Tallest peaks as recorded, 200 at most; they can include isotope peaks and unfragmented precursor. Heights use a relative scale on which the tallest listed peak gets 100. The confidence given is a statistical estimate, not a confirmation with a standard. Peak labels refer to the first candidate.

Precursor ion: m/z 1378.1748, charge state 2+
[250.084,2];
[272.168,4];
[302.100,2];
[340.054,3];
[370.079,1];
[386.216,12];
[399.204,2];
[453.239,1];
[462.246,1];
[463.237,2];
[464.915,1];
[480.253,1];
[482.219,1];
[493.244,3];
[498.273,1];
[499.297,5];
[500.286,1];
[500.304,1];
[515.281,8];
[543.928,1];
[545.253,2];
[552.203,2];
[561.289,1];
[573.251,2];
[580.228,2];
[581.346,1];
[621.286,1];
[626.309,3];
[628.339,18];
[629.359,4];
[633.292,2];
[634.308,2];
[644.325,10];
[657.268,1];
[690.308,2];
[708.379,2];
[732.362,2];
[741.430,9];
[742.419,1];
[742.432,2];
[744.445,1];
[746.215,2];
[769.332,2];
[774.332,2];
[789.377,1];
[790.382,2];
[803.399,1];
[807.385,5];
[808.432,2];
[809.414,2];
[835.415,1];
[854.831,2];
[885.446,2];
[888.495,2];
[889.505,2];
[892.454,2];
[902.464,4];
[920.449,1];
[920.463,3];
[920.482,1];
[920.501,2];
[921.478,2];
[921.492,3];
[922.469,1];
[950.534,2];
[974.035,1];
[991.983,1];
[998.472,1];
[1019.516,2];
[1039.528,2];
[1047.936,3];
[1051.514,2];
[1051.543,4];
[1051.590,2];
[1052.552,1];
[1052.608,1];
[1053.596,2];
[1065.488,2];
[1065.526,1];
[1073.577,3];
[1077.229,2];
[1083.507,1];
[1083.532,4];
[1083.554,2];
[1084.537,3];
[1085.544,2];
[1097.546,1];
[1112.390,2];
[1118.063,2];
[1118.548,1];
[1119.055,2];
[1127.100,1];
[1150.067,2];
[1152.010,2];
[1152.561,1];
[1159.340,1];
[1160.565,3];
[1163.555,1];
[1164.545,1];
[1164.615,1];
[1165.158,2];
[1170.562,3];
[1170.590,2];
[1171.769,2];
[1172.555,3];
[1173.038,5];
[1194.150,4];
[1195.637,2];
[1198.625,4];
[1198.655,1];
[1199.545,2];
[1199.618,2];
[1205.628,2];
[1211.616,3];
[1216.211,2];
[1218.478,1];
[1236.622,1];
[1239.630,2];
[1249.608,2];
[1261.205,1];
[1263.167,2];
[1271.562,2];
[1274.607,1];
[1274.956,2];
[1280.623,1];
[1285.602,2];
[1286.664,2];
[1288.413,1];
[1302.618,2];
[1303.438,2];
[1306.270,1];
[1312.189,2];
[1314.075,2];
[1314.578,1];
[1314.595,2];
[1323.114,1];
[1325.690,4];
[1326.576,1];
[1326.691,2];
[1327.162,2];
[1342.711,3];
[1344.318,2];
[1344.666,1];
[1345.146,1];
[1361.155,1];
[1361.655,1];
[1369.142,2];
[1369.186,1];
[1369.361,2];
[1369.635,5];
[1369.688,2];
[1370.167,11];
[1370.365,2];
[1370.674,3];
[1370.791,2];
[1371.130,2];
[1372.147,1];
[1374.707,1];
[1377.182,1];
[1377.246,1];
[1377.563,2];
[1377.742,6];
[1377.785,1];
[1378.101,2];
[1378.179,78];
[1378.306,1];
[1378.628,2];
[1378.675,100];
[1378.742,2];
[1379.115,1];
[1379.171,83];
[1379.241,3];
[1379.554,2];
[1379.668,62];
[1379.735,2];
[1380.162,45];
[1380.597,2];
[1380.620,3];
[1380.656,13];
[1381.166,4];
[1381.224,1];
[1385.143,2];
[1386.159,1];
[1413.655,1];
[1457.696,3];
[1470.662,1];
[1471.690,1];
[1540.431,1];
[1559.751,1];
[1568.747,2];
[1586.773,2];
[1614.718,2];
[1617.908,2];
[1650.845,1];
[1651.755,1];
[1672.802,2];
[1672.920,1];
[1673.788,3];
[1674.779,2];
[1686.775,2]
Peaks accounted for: y(2) 272.168, y(3) 386.216, y(4) 499.297, y(4) M+1 500.304, b(6) 515.281, b(7)-H2O 626.309, y(5) 628.339, b(7) 644.325, y(6) 741.430, y(6) M+1 742.432, b(8)-H2O 789.377, b(8) 807.385, y(7) 888.495, y(7) M+1 889.505, b(9)-H2O 902.464, b(9) 920.463, y(8) 1051.543, y(8) M+1 1052.552, b(10)-H2O 1065.526, b(10) 1083.532, b(10) M+1 1084.537, b(10) M+2 1085.544, b(11)-H2O 1152.561, b(11) 1170.562, y(9) 1198.625, y(21)++ 1249.608, b(12)-H2O 1280.623, parent-H2O++ 1369.142, parent-NH3++ 1369.635, b(13) 1413.655, y(12) 1457.696, b(14) 1470.662, y(13)-NH3 1568.747, y(14) 1672.802, b(16)-H2O 1686.775
ID: VSAGTVEYLYSQDGSFYFLELNPR
Probability: 0.99
Modifications: none | Formula: C127H183N29O40 | Theoretical neutral mass: 2754.3177 Da | Error: +6.3 ppm | Matched intensity: 17% | Bond coverage: 18 of 23 | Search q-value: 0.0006 | Observed mass: 2754.335 Da | Termini: one end was not made by the enzyme

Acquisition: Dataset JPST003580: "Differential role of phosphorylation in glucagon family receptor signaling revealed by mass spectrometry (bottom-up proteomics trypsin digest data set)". Sample source (organism): Homo sapiens. Recorded for this sample: strain: FreeStyle 293-F; material: cells; treatment: biotinylated GCGR antagonist; dose: 1 µM; time: 10 min. Digest: trypsin.